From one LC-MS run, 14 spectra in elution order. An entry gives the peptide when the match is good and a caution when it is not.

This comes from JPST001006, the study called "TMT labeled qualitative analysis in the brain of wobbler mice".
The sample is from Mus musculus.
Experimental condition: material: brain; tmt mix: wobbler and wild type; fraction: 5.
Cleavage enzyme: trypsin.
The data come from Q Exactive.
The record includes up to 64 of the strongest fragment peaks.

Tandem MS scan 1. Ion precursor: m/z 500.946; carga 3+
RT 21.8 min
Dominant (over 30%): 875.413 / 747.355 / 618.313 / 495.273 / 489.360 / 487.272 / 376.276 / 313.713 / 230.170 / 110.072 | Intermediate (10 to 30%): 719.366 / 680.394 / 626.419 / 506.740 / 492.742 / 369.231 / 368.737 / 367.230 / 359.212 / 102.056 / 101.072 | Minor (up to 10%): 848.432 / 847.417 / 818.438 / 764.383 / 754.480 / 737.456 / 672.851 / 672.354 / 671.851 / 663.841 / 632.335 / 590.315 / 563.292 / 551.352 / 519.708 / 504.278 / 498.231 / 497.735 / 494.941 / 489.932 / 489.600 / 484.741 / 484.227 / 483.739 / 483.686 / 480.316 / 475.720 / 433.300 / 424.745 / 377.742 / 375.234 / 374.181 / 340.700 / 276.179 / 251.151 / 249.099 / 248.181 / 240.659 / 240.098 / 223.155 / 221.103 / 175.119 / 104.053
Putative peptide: (tmt)-EQMEQHLK(tmt)
Chance of being right: 0.99
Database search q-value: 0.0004
Peak annotations:
ion	m/z
y1	376.276
y2	489.360
y3	626.419
y3²⁺	313.713
y4	754.480
y4²⁺	377.742
b1	359.212
b2	487.272
b3	618.313
b4	747.355
b5	875.413
b6²⁺	506.740
y4-NH3	737.456
y4-NH3²⁺	369.231
b6-H2O²⁺	497.735
b6-NH3²⁺	498.231
a3	590.315
a5	847.417
p-H2O³⁺	494.941
p-NH3³⁺	495.273
int HL-CO	223.155
int HL	251.151
imm Q	101.072
imm E	102.056
imm M	104.053
imm H	110.072
tag ion	230.170
Further peaks fit a co-eluting peptide: (tmt)-HIAEVSQEVTR (3+), giving y1 175.119, y3 375.234, b2 480.316, y4 504.278, b3 551.352, y5 632.335, b4 680.394, y6 719.366, y7 818.438

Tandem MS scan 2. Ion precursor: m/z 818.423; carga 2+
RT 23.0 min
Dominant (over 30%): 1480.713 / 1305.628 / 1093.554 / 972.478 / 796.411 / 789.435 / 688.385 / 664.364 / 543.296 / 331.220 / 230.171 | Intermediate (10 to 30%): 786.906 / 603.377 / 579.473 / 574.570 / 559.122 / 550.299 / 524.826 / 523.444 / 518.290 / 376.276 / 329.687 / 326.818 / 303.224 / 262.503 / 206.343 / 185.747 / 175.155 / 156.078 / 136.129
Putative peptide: (tmt)-TPDSNLDQC(cam)K(tmt)
Chance of being right: 0.90
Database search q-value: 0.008
Peak annotations:
ion	m/z
y1	376.276
y3	664.364
y7	1093.554
y9	1305.628
b1	331.220
b3	543.296
b7	972.478
a1	303.224
tag ion	230.171

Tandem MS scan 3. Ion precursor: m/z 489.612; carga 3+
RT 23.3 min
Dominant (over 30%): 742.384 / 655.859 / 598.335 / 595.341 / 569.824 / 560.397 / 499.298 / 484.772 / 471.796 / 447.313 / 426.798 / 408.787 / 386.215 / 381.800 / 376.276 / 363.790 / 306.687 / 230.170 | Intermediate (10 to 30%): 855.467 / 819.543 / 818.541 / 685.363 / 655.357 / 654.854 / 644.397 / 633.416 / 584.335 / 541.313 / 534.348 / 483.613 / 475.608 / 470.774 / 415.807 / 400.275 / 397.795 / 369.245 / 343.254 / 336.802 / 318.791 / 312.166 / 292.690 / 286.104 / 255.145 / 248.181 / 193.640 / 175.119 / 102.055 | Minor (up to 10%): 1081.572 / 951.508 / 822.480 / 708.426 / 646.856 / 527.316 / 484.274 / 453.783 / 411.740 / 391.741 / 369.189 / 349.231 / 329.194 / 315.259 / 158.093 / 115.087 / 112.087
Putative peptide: (tmt)-RPEIGGELGGPR
Chance of being right: 0.99
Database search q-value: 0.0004
Peak annotations:
ion	m/z
y1	175.119
y3	329.194
y4	386.215
y5	499.298
y7	685.363
y8	742.384
y9	855.467
y11	1081.572
b1²⁺	193.640
b3²⁺	306.687
b5²⁺	391.741
b7²⁺	484.772
b8²⁺	541.313
b9²⁺	569.824
b10²⁺	598.335
b11²⁺	646.856
y1-NH3	158.093
y2-NH3	255.145
y3-NH3	312.166
y4-NH3	369.189
b3-NH3	595.341
b4-NH3	708.426
b6-NH3²⁺	411.740
b7-NH3	951.508
p-H2O³⁺	483.613
imm E	102.055
imm R-NH3	112.087
tag ion	230.170

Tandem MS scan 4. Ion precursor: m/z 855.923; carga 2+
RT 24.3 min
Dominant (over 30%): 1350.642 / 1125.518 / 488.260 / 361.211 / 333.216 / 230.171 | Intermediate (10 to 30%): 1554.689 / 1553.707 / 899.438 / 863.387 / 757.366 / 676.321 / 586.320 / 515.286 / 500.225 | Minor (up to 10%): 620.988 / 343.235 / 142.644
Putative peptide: (tmt)-MPGAPEAAPGDGAGAGR
Chance of being right: 0.90
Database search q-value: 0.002
Peak annotations:
ion	m/z
y6	488.260
y9	757.366
y11	899.438
y13	1125.518
y16	1350.642
b1	361.211
b3	515.286
b4	586.320
a1	333.216
tag ion	230.171

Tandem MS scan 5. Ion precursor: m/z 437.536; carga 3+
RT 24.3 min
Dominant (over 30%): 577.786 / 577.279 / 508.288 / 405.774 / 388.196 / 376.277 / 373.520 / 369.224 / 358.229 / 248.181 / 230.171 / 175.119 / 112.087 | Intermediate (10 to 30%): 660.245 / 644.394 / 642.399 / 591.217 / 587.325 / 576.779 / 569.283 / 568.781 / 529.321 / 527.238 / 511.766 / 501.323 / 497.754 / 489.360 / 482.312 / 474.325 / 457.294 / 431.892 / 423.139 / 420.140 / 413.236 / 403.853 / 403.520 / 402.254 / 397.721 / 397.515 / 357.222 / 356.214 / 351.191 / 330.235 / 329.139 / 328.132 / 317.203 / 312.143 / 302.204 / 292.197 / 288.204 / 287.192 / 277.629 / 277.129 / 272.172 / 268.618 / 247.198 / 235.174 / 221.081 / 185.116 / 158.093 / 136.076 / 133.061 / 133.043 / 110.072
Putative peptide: none found

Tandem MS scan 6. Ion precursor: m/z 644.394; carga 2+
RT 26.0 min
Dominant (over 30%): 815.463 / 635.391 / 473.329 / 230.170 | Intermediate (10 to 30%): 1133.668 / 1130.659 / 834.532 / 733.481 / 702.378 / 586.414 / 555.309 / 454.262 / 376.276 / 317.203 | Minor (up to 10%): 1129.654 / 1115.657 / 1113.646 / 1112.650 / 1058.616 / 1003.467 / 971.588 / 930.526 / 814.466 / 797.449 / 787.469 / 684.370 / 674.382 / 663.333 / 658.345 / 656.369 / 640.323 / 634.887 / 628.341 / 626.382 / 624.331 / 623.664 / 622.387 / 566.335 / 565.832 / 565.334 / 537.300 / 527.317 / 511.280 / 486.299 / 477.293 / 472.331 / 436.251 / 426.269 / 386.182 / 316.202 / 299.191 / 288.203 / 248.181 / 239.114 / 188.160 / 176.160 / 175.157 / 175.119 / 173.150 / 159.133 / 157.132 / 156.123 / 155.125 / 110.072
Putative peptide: (tmt)-SHTFLPK(tmt)
Chance of being right: 0.99
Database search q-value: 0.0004
Peak annotations:
ion	m/z
y1	376.276
y2	473.329
y3	586.414
y4	733.481
y5	834.532
y6	971.588
y6²⁺	486.299
b1	317.203
b2	454.262
b3	555.309
b4	702.378
b5	815.463
y6-H2O²⁺	477.293
b2-H2O	436.251
b3-H2O	537.300
b4-H2O	684.370
b5-H2O	797.449
a2	426.269
a3	527.317
a4	674.382
a5	787.469
p-H2O²⁺	635.391
int HT	239.114
int HTF	386.182
imm H	110.072
tag ion	230.170

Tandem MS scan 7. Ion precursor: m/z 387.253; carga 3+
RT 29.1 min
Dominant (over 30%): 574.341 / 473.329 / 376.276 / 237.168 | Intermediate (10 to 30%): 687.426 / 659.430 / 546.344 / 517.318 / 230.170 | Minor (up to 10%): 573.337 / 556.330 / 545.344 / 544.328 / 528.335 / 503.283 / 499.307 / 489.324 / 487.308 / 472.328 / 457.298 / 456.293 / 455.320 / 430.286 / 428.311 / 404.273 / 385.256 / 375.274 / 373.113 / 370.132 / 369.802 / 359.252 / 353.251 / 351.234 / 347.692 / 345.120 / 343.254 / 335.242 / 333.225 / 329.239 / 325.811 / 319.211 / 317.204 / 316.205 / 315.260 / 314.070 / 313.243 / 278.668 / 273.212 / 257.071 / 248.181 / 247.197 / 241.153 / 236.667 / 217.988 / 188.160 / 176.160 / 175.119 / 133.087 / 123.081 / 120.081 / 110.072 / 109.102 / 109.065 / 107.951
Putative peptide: no confident match

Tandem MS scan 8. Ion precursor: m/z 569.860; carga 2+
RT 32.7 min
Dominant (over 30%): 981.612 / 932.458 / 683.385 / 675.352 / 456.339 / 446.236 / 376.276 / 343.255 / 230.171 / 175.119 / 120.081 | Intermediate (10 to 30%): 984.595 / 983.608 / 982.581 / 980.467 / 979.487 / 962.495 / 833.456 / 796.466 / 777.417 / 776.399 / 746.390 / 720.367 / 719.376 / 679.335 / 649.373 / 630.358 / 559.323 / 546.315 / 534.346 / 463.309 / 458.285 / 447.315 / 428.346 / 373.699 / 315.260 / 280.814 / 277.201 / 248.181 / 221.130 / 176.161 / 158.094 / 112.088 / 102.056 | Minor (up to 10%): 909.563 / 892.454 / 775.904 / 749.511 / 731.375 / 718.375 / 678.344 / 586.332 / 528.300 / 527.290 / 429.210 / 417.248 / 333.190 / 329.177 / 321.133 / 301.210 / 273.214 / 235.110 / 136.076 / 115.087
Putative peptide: (tmt)-LLPPVGTGR
Chance of being right: 0.98
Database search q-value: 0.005
Peak annotations:
ion	m/z
y1	175.119
y3	333.190
y6	586.332
y7	683.385
y8	796.466
b1	343.255
b2	456.339
b5	749.511
y1-NH3	158.094
a1	315.260
a2	428.346
imm R-NH3	112.088
tag ion	230.171

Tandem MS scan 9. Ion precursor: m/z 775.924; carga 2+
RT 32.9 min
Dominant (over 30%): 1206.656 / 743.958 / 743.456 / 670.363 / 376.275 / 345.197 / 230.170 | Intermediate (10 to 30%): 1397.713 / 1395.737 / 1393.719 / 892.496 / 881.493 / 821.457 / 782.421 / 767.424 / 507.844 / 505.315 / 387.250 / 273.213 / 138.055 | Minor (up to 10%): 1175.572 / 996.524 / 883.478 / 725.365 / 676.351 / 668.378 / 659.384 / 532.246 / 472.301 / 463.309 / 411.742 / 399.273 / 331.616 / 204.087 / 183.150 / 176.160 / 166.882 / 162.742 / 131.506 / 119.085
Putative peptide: (tmt)-DPIDVNYEK(tmt)
Chance of being right: 0.99
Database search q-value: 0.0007
Peak annotations:
ion	m/z
y1	376.275
y2	505.315
y3	668.378
y4	782.421
y5	881.493
y6	996.524
y8	1206.656
b1	345.197
b4	670.363
b6	883.478
b8	1175.572
p-NH3²⁺	767.424
tag ion	230.170

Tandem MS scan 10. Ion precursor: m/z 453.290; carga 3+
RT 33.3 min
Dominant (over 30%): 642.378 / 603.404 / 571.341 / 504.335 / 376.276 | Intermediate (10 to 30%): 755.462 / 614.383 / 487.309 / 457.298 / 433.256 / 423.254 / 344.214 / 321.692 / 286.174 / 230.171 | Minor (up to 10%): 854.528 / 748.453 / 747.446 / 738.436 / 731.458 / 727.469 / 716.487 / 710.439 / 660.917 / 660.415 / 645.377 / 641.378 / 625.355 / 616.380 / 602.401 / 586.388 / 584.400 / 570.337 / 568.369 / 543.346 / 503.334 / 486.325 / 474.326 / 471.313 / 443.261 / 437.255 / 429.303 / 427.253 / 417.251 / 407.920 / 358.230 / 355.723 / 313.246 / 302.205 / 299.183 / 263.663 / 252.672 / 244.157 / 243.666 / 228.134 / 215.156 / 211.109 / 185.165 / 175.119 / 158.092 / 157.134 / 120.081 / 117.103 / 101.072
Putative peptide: (tmt)-NLNAIVQK(tmt)
Chance of being right: 0.99
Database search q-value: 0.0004
Peak annotations:
ion	m/z
y1	376.276
y2	504.335
y2²⁺	252.672
y3	603.404
y3²⁺	302.205
y4	716.487
b1	344.214
b2	457.298
b3	571.341
b4	642.378
b5	755.462
b6	854.528
y2-H2O	486.325
y2-NH3	487.309
y2-NH3²⁺	244.157
b4-NH3	625.355
b5-NH3	738.436
a2	429.303
a3	543.346
a4	614.383
a5	727.469
int LN	228.134
imm Q	101.072
tag ion	230.171

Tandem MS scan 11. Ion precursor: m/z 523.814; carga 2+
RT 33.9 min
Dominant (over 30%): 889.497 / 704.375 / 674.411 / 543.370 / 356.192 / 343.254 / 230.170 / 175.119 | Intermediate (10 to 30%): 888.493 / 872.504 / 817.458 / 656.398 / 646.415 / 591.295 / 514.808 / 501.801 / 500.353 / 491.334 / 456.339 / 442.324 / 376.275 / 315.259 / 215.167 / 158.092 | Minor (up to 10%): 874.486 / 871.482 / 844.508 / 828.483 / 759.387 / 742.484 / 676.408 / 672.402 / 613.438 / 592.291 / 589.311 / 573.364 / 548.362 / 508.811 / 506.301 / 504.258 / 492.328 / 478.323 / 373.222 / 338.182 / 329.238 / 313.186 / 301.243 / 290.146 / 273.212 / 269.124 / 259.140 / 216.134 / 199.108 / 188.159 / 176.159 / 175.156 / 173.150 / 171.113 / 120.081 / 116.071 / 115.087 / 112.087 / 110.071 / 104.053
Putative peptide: no peptide assigned

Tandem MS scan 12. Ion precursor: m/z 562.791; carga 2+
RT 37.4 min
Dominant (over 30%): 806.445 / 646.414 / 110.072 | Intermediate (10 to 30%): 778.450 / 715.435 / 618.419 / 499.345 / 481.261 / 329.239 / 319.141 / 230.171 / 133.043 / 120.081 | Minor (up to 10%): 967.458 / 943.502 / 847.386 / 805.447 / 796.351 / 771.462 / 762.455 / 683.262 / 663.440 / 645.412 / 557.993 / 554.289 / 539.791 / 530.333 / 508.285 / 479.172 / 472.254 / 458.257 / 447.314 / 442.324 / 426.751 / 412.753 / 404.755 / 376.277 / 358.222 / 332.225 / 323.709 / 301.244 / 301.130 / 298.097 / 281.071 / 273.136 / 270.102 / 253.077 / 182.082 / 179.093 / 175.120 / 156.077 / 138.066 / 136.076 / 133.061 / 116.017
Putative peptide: (tmt)-VLGFNWC(cam)
Chance of being right: 0.60
Runners-up: (tmt)-VLGNFWC(cam) (0.10)
Peak annotations (best match):
ion	m/z
y3	479.172
y5	683.262
y6	796.351
b1	329.239
b2	442.324
b3	499.345
b4	646.414
a1	301.244
a4	618.419
int GFN	319.141
imm F	120.081
imm C(cam)	133.043
tag ion	230.171

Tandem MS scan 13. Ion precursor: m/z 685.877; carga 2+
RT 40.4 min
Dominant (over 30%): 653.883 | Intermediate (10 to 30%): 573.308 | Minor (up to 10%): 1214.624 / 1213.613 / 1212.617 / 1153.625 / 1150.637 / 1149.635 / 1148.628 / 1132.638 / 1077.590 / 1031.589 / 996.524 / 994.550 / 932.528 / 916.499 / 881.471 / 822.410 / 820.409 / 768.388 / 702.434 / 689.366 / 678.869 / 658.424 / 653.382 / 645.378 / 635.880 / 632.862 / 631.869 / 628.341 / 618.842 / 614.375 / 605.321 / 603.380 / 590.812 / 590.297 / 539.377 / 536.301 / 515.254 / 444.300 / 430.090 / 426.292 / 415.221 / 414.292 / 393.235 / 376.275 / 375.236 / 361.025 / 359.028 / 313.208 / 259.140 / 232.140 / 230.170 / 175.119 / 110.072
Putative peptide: (tmt)-M(ox)LLYTEVTR
Chance of being right: 0.90
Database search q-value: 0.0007
Peak annotations:
ion	m/z
y1	175.119
y3	375.236
y5	605.321
y6	768.388
y7	881.471
y8	994.550
b3	603.380
b6	996.524
y2-NH3	259.140
b2-CH4SO	426.292
b3-CH4SO	539.377
b4-CH4SO	702.434
b6-CH4SO	932.528
b7-CH4SO	1031.589
b7-H2O	1077.590
b8-CH4SO	1132.638
p-CH4SO²⁺	653.883
tag ion	230.170

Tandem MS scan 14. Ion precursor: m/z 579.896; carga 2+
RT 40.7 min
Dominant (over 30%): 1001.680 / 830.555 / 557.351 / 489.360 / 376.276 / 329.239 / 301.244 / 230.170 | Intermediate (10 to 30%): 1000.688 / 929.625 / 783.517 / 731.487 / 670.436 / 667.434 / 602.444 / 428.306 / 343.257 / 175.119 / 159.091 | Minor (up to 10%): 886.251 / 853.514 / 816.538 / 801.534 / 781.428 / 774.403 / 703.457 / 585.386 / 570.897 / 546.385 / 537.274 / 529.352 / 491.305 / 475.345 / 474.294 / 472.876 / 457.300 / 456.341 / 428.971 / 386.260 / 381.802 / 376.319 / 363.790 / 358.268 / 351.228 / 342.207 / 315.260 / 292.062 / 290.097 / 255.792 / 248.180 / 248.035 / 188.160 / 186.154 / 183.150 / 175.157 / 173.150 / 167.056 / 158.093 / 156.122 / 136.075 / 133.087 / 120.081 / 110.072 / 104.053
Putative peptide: unidentified